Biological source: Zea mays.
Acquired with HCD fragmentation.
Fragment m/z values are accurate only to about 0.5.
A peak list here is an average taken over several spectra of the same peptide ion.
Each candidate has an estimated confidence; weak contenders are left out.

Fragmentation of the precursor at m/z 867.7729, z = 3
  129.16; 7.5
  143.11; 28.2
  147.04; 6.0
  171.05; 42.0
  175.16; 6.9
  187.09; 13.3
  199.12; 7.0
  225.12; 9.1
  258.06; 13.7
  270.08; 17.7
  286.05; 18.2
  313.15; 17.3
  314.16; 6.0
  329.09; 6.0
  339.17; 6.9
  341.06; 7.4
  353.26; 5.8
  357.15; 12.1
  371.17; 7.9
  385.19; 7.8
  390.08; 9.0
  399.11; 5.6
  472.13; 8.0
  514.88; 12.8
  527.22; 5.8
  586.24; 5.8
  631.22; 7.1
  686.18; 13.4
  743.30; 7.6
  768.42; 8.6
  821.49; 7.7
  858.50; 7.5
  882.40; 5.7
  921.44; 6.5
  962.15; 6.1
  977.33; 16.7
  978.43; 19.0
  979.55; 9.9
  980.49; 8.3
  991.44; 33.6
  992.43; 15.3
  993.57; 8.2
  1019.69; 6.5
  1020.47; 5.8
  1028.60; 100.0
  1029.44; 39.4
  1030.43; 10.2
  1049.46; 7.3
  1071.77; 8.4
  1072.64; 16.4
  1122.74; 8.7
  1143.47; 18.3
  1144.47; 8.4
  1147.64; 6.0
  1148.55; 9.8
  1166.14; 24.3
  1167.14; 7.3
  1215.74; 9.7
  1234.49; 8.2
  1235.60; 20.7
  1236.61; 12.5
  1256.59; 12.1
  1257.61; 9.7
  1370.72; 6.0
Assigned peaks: 143.11 is a2, 147.04 is y1, 171.05 is b2, 270.08 is b3, 286.05 is y3-NH3, 339.17 is b4-H2O, 357.15 is b4, 390.08 is y4, 514.88 is y9++, 527.22 is b6-H2O, 631.22 is y6, 743.30 is b8, 768.42 is y7, 1028.60 is y9, 1029.44 is y9 isotope, 1072.64 is y20++, 1143.47 is y10, 1144.47 is y10 isotope, 1256.59 is y11, 1257.61 is y11 isotope
Best match: AVVSTSPTSEGN[Deamidated]TIIDPYHQLSGVK
Chance of being right: 0.80
Other contenders: AVVSTSPTSEGNTIIDPYHQ[Deamidated]LSGVK, probability 0.20
Positional isomers that this scan does not fully resolve.